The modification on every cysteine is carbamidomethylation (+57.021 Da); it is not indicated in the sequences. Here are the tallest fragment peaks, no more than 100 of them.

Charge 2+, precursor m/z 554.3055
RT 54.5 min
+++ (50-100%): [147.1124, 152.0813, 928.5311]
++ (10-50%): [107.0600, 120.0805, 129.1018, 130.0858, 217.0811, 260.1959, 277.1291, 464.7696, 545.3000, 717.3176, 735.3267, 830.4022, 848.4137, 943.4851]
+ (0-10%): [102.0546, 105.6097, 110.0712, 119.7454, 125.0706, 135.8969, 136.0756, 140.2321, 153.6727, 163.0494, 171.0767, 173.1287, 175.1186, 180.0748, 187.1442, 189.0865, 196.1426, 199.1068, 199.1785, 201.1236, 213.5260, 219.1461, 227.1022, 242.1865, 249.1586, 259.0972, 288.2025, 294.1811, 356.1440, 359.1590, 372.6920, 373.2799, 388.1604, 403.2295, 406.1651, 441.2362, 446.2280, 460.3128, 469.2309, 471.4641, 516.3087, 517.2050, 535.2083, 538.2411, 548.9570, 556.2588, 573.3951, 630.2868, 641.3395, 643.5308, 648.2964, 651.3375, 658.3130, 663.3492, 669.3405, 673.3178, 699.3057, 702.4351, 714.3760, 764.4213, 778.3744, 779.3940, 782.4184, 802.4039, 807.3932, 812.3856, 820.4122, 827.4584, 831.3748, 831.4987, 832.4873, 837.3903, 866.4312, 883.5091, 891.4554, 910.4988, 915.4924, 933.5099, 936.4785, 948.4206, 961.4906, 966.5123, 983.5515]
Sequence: [+42.0106]-HPEELSLLK - 0.99
Modified residues: acetylation on the N-terminus
Formula: C50H82N12O16
Monoisotopic mass: 1106.5972 Da
Backbone bonds with an ion: 8 of 8
Protein's organism: Homo sapiens
Marked peaks:
* 102.0546 = Imm-E
* 110.0712 = Imm-H
* 129.1018 = y(1)-H2O
* 130.0858 = y(1)-NH3
* 147.1124 = y(1)
* 152.0813 = a(1)
* 173.1287 = internal LS-CO
* 180.0748 = b(1)
* 199.1068 = internal PE-CO
* 201.1236 = internal LS
* 227.1022 = internal PE
* 242.1865 = y(2)-H2O
* 260.1959 = y(2)
* 277.1291 = b(2)
* 356.1440 = internal PEE
* 359.1590 = b(6)-H2O^2
* 373.2799 = y(3)
* 388.1604 = b(3)-H2O
* 406.1651 = b(3)
* 460.3128 = y(4)
* 464.7696 = y(8)^2
* 469.2309 = internal PEEL
* 517.2050 = b(4)-H2O
* 535.2083 = b(4)
* 545.3000 = precursor-H2O^2
* 556.2588 = internal PEELS
* 573.3951 = y(5)
* 630.2868 = b(5)-H2O
* 648.2964 = b(5)
* 669.3405 = internal PEELSL
* 702.4351 = y(6)
* 717.3176 = b(6)-H2O
* 735.3267 = b(6)
* 820.4122 = a(7)
* 830.4022 = b(7)-H2O
* 848.4137 = b(7)
* 928.5311 = y(8)
* 943.4851 = b(8)-H2O
* 961.4906 = b(8)

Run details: Organism: Homo sapiens. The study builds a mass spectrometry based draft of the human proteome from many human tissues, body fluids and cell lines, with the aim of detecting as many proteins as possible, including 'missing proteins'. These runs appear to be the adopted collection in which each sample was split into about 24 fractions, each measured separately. Cleaved with trypsin. The fragments were produced by HCD.